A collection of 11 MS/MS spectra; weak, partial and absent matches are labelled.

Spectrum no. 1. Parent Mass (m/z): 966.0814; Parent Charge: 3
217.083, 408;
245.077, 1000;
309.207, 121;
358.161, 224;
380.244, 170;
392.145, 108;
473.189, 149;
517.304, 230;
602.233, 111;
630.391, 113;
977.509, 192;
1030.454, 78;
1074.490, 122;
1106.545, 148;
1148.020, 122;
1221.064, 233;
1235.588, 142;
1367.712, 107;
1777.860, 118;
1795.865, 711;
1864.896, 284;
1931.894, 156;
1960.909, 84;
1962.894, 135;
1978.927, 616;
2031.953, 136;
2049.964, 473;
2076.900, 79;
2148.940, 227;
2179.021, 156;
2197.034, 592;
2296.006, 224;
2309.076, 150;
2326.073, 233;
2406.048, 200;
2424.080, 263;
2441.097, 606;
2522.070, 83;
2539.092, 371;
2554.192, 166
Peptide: DEIDEFANSPSEDK(lac)EESM(ox)EIHATGK
Posterior probability: 30%
Assigned peaks:
* 1962.89 = y17
* 2076.90 = y18
* 1074.49 = y19 2+
* 1148.02 = y20 2+
* 2424.08 = y21
* 2539.09 = y22
* 245.08 = b2
* 358.16 = b3
* 473.19 = b4
* 602.23 = b5
* 1030.45 = y18-NH3 2+
* 2406.05 = y21-H2O
* 2522.07 = y22-NH3
* 217.08 = a2
* 392.15 = internal-DEF

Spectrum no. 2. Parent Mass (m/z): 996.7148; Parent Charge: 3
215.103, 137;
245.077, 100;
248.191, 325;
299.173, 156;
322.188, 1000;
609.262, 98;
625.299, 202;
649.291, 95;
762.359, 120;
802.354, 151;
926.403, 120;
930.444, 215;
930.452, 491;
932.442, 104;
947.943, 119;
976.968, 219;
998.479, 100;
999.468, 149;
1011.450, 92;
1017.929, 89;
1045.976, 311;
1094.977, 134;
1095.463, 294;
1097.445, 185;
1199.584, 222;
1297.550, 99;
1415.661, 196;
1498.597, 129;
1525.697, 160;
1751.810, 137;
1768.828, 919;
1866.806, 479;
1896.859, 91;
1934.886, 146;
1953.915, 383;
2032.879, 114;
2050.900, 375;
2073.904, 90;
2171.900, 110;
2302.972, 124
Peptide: VDSS(ph)TNSS(ph)PSPQQSESLS(ph)PAHTSDFR
Posterior probability: 20%
Other possibilities: VDS(ph)STNSS(ph)PSPQQSESLS(ph)PAHTSDFR (20%); VDSST(ph)NSS(ph)PSPQQSESLS(ph)PAHTSDFR (15%); VDSSTNS(ph)S(ph)PSPQQSESLS(ph)PAHTSDFR (10%)
Assigned peaks for the leading candidate:
* 322.19 = y2
* 625.30 = y5
* 762.36 = y6
* 930.44 = y8
* 1097.45 = y9
* 1297.55 = y11
* 649.29 = y11 2+
* 1866.81 = y16
* 2050.90 = y18
* 215.10 = b2
* 999.47 = y9-H3PO4
* 1199.58 = y11-H3PO4
* 1415.66 = y13-H3PO4
* 1768.83 = y16-H3PO4
* 2032.88 = y18-H2O
* 976.97 = y18-H3PO4 2+
* 609.26 = internal-PAHTSD

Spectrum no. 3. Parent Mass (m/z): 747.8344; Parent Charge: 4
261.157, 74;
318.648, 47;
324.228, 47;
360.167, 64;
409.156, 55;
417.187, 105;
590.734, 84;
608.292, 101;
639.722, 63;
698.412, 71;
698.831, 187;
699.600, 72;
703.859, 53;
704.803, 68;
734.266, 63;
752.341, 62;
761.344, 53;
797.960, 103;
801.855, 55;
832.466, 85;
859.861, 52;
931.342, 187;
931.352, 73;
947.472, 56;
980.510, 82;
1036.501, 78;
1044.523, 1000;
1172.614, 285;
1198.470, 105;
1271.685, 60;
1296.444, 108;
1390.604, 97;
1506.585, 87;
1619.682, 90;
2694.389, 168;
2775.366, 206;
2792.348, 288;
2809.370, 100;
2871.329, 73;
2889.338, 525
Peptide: RTGS(ph)DHT(ph)NPTS(ph)PLLVKPSDLLEENK
Posterior probability: 55%
Other possibilities: RT(ph)GSDHT(ph)NPTS(ph)PLLVKPSDLLEENK (30%)
Protein match: RalBP1-associated Eps domain-containing protein 1 (REPS1, Q96D71)
Organism: Homo sapiens
Assigned peaks for the leading candidate:
* 261.16 = y2
* 947.47 = y8
* 1044.52 = y9
* 1172.61 = y10
* 1271.69 = y11
* 797.96 = y14 2+
* 980.51 = y17 2+
* 734.27 = b6
* 832.47 = y15-H3PO4 2+
* 318.65 = b6-H3PO4 2+
* 409.16 = b7-H3PO4 2+
* 931.34 = b8-H3PO4
* 1296.44 = b11-H3PO4
* 1506.59 = b13-H3PO4
* 1619.68 = b14-H3PO4
* 324.23 = internal-PLL

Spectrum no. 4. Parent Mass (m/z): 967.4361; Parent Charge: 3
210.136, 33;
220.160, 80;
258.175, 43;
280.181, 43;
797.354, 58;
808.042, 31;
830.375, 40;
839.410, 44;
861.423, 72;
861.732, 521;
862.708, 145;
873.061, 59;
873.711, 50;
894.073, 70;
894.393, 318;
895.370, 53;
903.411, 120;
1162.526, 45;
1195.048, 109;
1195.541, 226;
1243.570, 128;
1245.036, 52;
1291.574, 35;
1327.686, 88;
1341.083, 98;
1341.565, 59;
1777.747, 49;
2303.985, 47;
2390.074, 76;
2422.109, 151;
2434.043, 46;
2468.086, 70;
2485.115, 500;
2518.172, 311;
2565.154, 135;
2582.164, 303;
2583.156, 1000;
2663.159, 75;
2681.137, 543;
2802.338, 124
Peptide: unassigned

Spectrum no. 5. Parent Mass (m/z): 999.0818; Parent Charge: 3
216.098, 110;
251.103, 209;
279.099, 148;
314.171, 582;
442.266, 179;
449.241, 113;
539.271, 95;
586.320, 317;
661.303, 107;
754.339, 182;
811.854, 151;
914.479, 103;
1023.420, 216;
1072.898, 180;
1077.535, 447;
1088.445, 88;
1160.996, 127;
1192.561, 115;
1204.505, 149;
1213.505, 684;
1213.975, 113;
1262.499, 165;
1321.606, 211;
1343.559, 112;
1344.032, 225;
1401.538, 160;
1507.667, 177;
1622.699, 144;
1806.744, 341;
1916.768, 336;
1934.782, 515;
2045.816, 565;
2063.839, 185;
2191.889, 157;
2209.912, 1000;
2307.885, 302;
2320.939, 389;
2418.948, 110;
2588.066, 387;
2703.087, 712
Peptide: LPSHS(ph)FEIDHEDADKDEDTTSHSSSK isolated at M+1
Posterior probability: 30%
Other possibilities: LPS(ph)HSFEIDHEDADKDEDTTSHSSSK isolated at M+1 (30%)
Assigned peaks for the leading candidate:
* 1321.61 = y12
* 661.30 = y12 2+
* 1507.67 = y14
* 754.34 = y14 2+
* 1622.70 = y15
* 811.85 = y15 2+
* 2045.82 = b17
* 1023.42 = b17 2+
* 1343.56 = y24-H3PO4 2+
* 1088.45 = b9-H2O

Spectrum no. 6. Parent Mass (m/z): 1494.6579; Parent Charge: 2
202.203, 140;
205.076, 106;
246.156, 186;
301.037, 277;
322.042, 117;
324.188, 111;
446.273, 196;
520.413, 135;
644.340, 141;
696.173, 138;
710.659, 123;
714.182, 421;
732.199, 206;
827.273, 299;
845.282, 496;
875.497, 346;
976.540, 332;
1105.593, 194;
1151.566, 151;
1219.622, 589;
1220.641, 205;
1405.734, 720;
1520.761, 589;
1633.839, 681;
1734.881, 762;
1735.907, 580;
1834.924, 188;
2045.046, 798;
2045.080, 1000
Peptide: S(ph)DSDDDDLPNVTLDSVNETGSTALSIAR isolated at M+1
Posterior probability: 55%
Other possibilities: SDS(ph)DDDDLPNVTLDSVNETGSTALSIAR isolated at M+1 (35%)
Protein match: Krueppel-like factor 12 (KLF12, Q9Y4X4)
Organism: Homo sapiens
Assigned peaks for the leading candidate:
* 246.16 = y2
* 446.27 = y4
* 875.50 = y9
* 976.54 = y10
* 1105.59 = y11
* 1219.62 = y12
* 1405.73 = y14
* 1520.76 = y15
* 1633.84 = y16
* 1734.88 = y17
* 2045.05 = y20
* 732.20 = b7-H3PO4
* 845.28 = b8-H3PO4

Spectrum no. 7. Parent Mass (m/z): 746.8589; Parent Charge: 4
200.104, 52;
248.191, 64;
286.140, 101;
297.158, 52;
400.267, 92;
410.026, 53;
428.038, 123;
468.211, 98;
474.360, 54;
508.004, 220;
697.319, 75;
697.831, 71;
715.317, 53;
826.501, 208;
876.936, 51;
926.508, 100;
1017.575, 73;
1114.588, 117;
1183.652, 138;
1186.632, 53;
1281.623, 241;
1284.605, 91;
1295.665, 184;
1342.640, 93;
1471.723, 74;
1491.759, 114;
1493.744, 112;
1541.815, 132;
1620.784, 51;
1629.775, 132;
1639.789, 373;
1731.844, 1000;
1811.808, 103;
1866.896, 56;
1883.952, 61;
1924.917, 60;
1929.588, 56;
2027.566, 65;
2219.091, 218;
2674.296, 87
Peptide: unknown

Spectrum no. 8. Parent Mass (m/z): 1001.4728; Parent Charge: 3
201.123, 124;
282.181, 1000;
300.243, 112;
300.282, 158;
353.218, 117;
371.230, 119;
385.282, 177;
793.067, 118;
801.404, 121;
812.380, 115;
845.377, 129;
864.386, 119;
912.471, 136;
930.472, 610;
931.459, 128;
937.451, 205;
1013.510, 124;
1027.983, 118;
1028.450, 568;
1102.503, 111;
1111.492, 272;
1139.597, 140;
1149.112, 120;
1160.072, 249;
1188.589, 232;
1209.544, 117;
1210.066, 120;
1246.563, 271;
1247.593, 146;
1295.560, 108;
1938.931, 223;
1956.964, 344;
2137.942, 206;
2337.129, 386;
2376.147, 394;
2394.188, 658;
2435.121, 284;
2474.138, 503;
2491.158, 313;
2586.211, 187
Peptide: VSLLGPVTT(ph)PEHQLLKT(ph)PSSSSLS(ph)QR
Posterior probability: 15%
Other possibilities: VSLLGPVTT(ph)PEHQLLKT(ph)PSSSS(ph)LSQR (10%); VSLLGPVTT(ph)PEHQLLKT(ph)PSSS(ph)SLSQR (10%); VSLLGPVTT(ph)PEHQLLKT(ph)PSS(ph)SSLSQR (5%)
Assigned peaks for the leading candidate:
* 1028.45 = y9
* 1027.98 = y17 2+
* 1295.56 = y22 2+
* 1111.49 = y10-H3PO4
* 2137.94 = y18-H3PO4
* 1209.54 = y20-H2O 2+
* 2435.12 = y21-H3PO4
* 1246.56 = y22-H3PO4 2+
* 282.18 = b3-H2O
* 930.47 = b9-H2O
* 1956.96 = b17-H2O
* 201.12 = internal-SL
* 371.23 = internal-SLLG

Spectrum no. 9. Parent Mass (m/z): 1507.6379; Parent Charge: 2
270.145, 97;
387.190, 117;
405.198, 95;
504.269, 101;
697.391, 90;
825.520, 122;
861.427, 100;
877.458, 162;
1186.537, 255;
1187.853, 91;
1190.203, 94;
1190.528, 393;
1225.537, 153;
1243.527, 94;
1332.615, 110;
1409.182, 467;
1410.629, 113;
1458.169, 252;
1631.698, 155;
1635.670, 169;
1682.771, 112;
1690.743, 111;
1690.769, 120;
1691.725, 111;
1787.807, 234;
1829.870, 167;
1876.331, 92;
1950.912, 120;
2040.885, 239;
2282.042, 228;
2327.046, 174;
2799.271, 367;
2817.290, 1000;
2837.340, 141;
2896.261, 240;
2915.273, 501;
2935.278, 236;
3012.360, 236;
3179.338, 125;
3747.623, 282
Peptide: YLVDGTKPNAGS(ph)EEISS(ph)EDDELVEEK isolated at M+1
Posterior probability: 10%
Other possibilities: YLVDGT(ph)KPNAGSEEISS(ph)EDDELVEEK isolated at M+1 (10%); YLVDGTKPNAGSEEIS(ph)S(ph)EDDELVEEK isolated at M+1 (10%); YLVDGTKPNAGS(ph)EEIS(ph)SEDDELVEEK isolated at M+1 (10%)
Assigned peaks for the leading candidate:
* 405.20 = y3
* 504.27 = y4
* 861.43 = y7
* 387.19 = y3-H2O
* 1458.17 = prec-H3PO4 2+

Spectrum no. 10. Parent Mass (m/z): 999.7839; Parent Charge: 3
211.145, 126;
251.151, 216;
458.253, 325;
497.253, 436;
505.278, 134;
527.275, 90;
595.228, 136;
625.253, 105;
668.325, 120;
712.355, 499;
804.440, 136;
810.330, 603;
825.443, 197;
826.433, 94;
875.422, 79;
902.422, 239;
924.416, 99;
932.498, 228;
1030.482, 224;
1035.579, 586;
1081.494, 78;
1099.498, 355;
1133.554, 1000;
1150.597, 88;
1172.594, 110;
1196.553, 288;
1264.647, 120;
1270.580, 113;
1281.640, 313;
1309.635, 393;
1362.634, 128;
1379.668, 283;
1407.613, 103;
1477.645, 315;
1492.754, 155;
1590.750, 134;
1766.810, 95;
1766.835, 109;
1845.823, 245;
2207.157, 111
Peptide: LHYT(ph)PPLQS(ph)PIIDNDPLLGQS(ph)PWR
Posterior probability: 99%
Backbone bonds with an ion: 11 of 23
Protein match: Protein lin-9 homolog (LIN9, Q5TKA1)
Organism: Homo sapiens
Assigned peaks:
* 458.25 = y3
* 625.25 = y4
* 810.33 = y6
* 1133.55 = y9
* 1362.63 = y11
* 1477.65 = y12
* 1590.75 = y13
* 251.15 = b2
* 595.23 = b4
* 902.42 = b7
* 1030.48 = b8
* 1407.61 = b11
* 527.28 = y4-H3PO4
* 712.36 = y6-H3PO4
* 825.44 = y7-H3PO4
* 1035.58 = y9-H3PO4
* 1150.60 = y10-H3PO4
* 1264.65 = y11-H3PO4
* 1379.67 = y12-H3PO4
* 1492.75 = y13-H3PO4
* 497.25 = b4-H3PO4
* 804.44 = b7-H3PO4
* 932.50 = b8-H3PO4
* 1099.50 = b9-H3PO4
* 1196.55 = b10-H3PO4
* 1309.64 = b11-H3PO4
* 1766.81 = b15-H3PO4
* 211.15 = internal-PL
* 668.33 = internal-PIIDND

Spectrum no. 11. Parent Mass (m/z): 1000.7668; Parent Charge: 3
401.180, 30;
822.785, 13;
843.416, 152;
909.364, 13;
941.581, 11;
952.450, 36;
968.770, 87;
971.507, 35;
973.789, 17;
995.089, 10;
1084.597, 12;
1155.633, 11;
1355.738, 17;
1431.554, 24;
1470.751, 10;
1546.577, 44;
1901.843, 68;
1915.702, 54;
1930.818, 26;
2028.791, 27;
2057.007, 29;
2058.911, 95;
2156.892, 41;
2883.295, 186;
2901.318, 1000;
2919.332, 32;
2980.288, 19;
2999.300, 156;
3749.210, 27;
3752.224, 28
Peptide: REDS(ph)MEDRGEEDDSLAIKPPQQMSR isolated at M+1
Posterior probability: 90%
Backbone bonds with an ion: 8 of 24
Assigned peaks:
* 843.42 = y7
* 971.51 = y8
* 1084.60 = y9
* 1155.63 = y10
* 1355.74 = y12
* 1470.75 = y13
* 2057.01 = y18
* 401.18 = b3
* 822.79 = b13 2+
* 1915.70 = b16
* 2028.79 = b17
* 2156.89 = b18
* 1431.55 = b12-H3PO4
* 1546.58 = b13-H3PO4
* 909.36 = b16-H3PO4 2+
* 1930.82 = b17-H3PO4
* 2058.91 = b18-H3PO4
* 2999.30 = prec

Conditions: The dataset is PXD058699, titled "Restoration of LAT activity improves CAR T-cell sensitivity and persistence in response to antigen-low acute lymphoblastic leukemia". Origin (species): Homo sapiens. Cleavage enzyme: trypsin. The measurements were made on Q Exactive HF-X. Peaks come from MaxQuant's processed lists, in which most multiply charged fragments are given as 1+.